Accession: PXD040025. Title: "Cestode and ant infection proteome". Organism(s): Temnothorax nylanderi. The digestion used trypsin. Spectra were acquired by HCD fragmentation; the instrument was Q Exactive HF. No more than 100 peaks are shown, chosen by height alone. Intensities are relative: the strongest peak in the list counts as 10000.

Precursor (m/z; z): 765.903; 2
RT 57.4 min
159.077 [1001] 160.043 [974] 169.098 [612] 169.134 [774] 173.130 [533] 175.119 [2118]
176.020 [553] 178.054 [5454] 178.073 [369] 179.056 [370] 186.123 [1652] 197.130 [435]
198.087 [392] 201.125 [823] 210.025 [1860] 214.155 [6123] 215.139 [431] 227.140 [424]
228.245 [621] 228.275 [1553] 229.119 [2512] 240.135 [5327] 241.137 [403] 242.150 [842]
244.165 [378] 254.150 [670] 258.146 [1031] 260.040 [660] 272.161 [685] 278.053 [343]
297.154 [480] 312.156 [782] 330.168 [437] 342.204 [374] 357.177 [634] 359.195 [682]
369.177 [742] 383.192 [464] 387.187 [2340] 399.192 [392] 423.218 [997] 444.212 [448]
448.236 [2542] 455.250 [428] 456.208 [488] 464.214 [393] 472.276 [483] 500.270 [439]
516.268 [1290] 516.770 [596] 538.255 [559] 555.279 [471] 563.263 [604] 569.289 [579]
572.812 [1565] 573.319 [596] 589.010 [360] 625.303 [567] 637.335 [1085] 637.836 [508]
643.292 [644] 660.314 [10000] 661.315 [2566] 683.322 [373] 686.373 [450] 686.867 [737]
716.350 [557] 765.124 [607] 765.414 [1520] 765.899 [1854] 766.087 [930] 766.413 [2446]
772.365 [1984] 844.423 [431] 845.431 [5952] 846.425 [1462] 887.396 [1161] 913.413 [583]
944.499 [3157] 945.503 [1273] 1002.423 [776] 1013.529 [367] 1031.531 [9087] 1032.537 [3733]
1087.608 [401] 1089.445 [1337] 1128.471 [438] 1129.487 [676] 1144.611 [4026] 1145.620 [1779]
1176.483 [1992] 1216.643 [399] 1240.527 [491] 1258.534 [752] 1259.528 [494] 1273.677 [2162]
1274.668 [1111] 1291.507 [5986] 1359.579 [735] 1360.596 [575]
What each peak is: 175.119 [y1]; 448.236 [y3]; 563.263 [y4]; 660.314 [y5]; 845.431 [y6]; 423.218 [y6(2+)]; 944.499 [y7]; 1031.531 [y8]; 516.268 [y8(2+)]; 1144.611 [y9]; 572.812 [y9(2+)]; 637.335 [y10(2+)]; 686.867 [y11(2+)]; 159.077 [b2]; 258.146 [b3]; 387.187 [b4]; 500.270 [b5]; 686.373 [b7]; 643.292 [y5-NH3]; 1013.529 [y8-H2O]; 240.135 [b3-H2O]; 369.177 [b4-H2O]; 569.289 [b6-H2O]; 359.195 [a4]; 472.276 [a5]; 765.899 [precursor(2+)]; 173.130 [int. TV-CO]; 201.125 [int. TV]; 229.119 [int. VE]; 312.156 [int. TVE-H2O]; 330.168 [int. TVE]; 342.204 [int. VEL]; 241.137 [b3-H2O M+1]; 516.770 [y8(2+) M+1]; 573.319 [y9(2+) M+1]; 637.836 [y10(2+) M+1]; 661.315 [y5 M+1]; 945.503 [y7 M+1]; 1032.537 [y8 M+1]; 1145.620 [y9 M+1]
Best match: GTVELSVK(+57.02)PDC(+57.02)IR (90%)
Elemental formula: C64H111N19O22S
Cleavages seen: 10 of 12
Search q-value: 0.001
Precursor neutral mass: 1529.791 Da
Order taken from the database: G1-T2, C11-I12